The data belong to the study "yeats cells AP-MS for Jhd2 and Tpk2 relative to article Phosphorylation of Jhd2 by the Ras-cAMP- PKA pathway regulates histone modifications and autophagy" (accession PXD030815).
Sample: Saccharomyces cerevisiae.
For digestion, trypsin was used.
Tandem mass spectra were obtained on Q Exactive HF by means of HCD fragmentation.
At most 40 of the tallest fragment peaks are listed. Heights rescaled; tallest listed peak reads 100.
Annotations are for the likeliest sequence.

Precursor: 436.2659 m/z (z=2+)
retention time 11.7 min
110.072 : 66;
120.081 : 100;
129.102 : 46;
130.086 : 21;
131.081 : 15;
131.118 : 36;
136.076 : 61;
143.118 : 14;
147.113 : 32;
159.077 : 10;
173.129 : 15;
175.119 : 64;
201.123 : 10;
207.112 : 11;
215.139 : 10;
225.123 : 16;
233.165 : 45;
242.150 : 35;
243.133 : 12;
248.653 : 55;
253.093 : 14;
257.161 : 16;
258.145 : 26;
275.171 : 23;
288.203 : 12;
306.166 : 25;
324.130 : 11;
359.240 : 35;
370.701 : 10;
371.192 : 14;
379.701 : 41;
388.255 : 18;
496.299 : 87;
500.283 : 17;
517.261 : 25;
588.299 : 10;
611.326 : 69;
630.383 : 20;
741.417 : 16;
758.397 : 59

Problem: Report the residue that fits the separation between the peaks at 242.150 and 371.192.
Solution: A difference of 129.042 is observed; it matches glutamate (E), residue mass 129.043.

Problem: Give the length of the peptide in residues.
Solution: 7 residues long.

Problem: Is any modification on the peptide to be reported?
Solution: No, there is none to report.

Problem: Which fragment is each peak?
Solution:
- y1, 147.11
- y2, 275.17
- y3, 388.26
- y5, 630.38
- b2, 242.15
- b3, 371.19
- y1-18, 129.10
- y1-17, 130.09
- y2-18, 257.16
- y2-17, 258.15
- y6-17, 741.42
- b2-17, 225.12

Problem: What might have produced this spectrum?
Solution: LQEIIQK
How sure: high

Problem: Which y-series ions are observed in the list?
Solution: y1, y2, y3 and y5.

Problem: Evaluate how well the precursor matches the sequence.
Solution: Theoretical m/z = 436.2660, thus error = -0.3 ppm.

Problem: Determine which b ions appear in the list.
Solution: b2 and b3.

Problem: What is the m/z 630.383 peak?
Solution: m/z 630.383 = y5; the last 5 residues (EIIQK), charge 1+.